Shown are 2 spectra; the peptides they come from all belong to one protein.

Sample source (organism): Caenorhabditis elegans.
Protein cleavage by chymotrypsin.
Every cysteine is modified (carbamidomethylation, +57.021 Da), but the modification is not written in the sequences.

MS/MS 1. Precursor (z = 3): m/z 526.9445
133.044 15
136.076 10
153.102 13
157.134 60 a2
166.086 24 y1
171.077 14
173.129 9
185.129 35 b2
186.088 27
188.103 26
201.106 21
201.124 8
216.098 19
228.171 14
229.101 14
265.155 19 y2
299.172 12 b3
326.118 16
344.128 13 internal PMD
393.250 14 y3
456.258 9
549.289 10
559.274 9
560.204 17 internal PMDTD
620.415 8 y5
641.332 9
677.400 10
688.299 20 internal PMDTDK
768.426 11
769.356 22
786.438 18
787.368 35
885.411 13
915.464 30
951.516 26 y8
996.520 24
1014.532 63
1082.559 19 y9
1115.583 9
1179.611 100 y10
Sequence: IANTPMDTDKVKVF
Match confidence: 0.99

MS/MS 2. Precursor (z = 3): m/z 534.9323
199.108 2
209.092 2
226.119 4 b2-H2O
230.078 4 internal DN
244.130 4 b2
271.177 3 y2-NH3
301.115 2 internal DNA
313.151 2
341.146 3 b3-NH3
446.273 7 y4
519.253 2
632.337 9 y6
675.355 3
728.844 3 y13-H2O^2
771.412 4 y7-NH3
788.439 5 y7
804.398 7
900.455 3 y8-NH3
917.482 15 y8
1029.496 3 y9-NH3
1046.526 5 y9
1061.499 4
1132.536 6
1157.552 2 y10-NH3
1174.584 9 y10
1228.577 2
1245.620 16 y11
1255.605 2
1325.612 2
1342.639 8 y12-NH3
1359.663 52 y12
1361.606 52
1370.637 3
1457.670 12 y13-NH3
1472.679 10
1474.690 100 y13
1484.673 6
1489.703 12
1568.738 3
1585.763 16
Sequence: KDNAQEERGESARL
Match confidence: 0.99

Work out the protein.
T-complex protein 1 subunit beta (cct-2, P47207).

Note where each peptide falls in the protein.
KDNAQEERGESARL (8-21), IANTPMDTDKVKVF (233-246).

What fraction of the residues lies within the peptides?
28/529 residues (5%).